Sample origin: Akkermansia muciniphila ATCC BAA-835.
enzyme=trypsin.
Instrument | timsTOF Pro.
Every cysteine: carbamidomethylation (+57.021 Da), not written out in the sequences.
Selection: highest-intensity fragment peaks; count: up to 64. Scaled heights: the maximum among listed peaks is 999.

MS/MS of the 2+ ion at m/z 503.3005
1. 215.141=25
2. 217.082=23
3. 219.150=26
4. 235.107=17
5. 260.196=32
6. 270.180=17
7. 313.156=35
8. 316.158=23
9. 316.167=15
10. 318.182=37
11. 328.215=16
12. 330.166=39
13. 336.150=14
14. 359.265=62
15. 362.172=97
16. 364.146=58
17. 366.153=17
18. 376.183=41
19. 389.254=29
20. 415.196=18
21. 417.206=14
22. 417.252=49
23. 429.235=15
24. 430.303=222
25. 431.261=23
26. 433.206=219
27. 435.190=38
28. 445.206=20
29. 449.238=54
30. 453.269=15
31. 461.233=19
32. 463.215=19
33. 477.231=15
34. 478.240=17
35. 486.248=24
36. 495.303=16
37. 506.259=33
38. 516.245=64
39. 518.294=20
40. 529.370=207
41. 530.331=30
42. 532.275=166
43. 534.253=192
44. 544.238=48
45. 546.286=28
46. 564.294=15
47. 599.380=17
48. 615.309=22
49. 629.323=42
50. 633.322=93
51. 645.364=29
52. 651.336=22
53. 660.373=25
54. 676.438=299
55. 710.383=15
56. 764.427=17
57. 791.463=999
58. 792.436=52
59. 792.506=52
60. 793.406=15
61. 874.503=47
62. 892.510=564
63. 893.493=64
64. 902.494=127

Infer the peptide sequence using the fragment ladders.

Precursor m/z = 503.3005, charge = 2+, neutral mass = 1004.586 Da.

The y ladder begins at 19.018 (water plus a proton) and is read from the C-terminus:
y2 260.196: +241.178 = a gap consistent with K + L/I
y3 359.265: +99.069 = V
y4 430.303: +71.038 = A
y5 529.370: +99.067 = V
y6 676.438: +147.068 = F
y7 791.463: +115.025 = D
y8 892.510: +101.047 = T
Subtract the last y ion from the whole peptide (MH+): 113.08 = L/I

b series, N-terminal residue first, counted from a proton (1.007):
b2 215.141: +214.134 = a gap consistent with L/I + T
b3 330.166: +115.025 = D
b4 477.231: +147.065 = F

From these steps alone: LTDFVAV[gap 241.178]. Each L may be isoleucine.

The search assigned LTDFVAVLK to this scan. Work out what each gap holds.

- LK: calculated 241.179, observed 241.178
Whole peptide: calculated 1004.591 Da, measured 1004.586.

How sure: 0.99
Identified fragments: b2 at 215.14, int. TD at 217.08, y2 at 260.20, int. VAV at 270.18, int. FVA at 318.18, b3 at 330.17, y3 at 359.27, int. DFV at 362.17, int. FVAV at 417.25, y4 at 430.30, int. DFVA at 433.21, a4 at 449.24, int. TDFV at 463.22, b4 at 477.23, y5 at 529.37, b6-H2O at 629.32, y6 at 676.44, y7 at 791.46, y8-H2O at 874.50, y8 at 892.51